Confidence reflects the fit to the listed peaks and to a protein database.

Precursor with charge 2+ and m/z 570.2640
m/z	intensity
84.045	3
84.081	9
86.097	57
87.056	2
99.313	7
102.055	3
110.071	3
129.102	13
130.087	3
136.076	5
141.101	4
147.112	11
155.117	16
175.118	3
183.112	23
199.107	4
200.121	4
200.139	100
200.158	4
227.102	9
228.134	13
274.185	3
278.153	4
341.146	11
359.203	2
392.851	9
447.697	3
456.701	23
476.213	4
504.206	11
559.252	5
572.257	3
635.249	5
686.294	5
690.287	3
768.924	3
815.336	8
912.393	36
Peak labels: 147.112 [y1 +K]; 278.153 [y2 +M]; 572.257 [y4 +YM]; 686.294 [y5 +N]; 815.336 [y6 +E]; 912.393 [y7 +P]; 456.701 [y7++]; 228.134 [b2 +NL]; 129.102 [y1-H2O]; 130.087 [y1-NH3]; 447.697 [y7-H2O++]; 87.056 [a1]; 200.139 [a2]; 199.107 [PE-CO internal]; 227.102 [PE internal]; 341.146 [PEN internal]; 504.206 [PENY internal]; 635.249 [PENYM internal]; 84.045 [imm. E-H2O]; 84.081 [imm. K-NH3]; 86.097 [imm. L/I]; 102.055 [imm. E]; 136.076 [imm. Y]
ID: NLPENYMMK [99%]
PTMs: none
Calculated mass: 1138.5151 Da
Precursor mass error: -1.5 ppm
Explained intensity: 79%
Observed mass: 1138.513 Da
Order not fixed by the main ion series: N1-L2, Y6-M7

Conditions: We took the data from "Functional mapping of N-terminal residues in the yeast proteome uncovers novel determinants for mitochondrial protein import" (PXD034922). Derived from Saccharomyces cerevisiae. Sample conditions: strain: BY4741; material: cells; genotype: ARD1-protein A tagged; treatment: bait Ard1p (NatA); extract: IgG affinity purification of translating ribosomes (sel-TRAP). Digestion enzyme: trypsin. Instrument used: Q Exactive. Fragmentation used: HCD.